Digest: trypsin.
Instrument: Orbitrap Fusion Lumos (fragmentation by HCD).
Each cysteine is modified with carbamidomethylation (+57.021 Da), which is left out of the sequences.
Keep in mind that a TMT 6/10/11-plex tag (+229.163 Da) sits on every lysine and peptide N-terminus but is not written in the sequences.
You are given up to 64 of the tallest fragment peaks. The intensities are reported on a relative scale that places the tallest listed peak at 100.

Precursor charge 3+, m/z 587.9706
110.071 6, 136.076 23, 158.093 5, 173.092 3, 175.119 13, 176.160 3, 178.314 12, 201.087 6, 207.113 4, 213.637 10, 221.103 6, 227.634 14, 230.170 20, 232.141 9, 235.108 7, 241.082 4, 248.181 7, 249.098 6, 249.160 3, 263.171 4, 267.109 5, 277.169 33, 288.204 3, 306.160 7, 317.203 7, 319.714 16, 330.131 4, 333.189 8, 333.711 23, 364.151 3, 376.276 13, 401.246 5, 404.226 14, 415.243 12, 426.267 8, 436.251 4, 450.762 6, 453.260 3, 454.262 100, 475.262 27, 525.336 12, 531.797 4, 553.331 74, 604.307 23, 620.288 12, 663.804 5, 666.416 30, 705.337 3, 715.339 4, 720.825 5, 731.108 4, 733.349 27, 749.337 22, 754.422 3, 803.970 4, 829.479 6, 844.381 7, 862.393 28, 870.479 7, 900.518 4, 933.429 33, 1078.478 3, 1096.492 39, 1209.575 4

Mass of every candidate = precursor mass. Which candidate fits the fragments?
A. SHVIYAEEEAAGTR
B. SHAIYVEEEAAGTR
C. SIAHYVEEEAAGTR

Candidate A.

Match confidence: 0.99
What each peak is: imm. H = 110.071 | imm. Y = 136.076 | y1-NH3 = 158.093 | AE-CO internal = 173.092 | y1 = 175.119 | AE internal = 201.087 | YA-CO internal = 207.113 | b2 2+ = 227.634 | whole tag = 230.170 | YA internal = 235.108 | b3 2+ = 277.169 | b1 = 317.203 | AEE internal = 330.131 | y3 = 333.189 | b4 2+ = 333.711 | YAE internal = 364.151 | y4 = 404.226 | b5 2+ = 415.243 | a2 = 426.267 | b2-H2O = 436.251 | b6 2+ = 450.762 | b2 = 454.262 | y5 = 475.262 | a3 = 525.336 | b3 = 553.331 | y6 = 604.307 | b4 = 666.416 | y7-H2O = 715.339 | y7 = 733.349 | b5 = 829.479 | y8-H2O = 844.381 | y8 = 862.393 | b6 = 900.518 | y9 = 933.429 | y10-H2O = 1078.478 | y10 = 1096.492 | y11 = 1209.575